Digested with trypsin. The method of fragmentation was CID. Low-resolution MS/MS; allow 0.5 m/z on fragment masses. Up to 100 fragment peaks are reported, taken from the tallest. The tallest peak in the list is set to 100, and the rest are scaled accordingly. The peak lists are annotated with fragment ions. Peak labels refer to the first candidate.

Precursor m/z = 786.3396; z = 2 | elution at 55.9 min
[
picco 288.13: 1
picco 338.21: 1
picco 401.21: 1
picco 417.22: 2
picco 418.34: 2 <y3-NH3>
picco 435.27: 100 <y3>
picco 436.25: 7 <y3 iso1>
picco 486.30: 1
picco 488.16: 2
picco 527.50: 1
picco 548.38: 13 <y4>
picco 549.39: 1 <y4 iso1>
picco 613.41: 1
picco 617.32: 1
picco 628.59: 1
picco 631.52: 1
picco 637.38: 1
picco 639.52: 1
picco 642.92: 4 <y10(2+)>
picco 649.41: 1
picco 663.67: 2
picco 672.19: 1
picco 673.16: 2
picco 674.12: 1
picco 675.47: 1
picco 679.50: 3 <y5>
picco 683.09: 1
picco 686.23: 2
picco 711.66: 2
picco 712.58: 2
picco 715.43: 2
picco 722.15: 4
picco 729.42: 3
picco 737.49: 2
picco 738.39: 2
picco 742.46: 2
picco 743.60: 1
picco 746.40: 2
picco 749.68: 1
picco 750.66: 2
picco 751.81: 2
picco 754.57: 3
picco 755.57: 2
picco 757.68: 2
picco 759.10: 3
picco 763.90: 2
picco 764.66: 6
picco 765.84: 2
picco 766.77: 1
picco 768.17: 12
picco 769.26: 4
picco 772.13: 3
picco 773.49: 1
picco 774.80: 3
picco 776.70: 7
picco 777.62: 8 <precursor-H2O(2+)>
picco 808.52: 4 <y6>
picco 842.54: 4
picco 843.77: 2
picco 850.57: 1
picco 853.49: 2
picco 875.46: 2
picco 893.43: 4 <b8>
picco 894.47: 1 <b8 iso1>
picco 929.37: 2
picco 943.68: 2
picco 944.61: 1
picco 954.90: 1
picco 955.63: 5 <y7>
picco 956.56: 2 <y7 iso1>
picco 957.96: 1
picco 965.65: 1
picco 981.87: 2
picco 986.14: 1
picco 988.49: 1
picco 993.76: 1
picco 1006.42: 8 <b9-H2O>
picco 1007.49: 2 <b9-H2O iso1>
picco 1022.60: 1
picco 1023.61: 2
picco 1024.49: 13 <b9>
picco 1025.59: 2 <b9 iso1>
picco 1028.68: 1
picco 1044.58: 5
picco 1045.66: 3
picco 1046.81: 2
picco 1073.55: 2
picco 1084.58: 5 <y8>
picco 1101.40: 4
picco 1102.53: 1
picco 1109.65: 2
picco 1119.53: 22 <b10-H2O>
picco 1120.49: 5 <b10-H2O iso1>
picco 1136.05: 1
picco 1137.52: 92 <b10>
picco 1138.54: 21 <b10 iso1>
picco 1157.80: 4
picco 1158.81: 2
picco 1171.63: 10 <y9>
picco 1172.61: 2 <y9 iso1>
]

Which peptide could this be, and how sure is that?
DGDLSEM[Oxidation]EMIPYR, probability 99%

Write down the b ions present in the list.
b8, b9 and b10.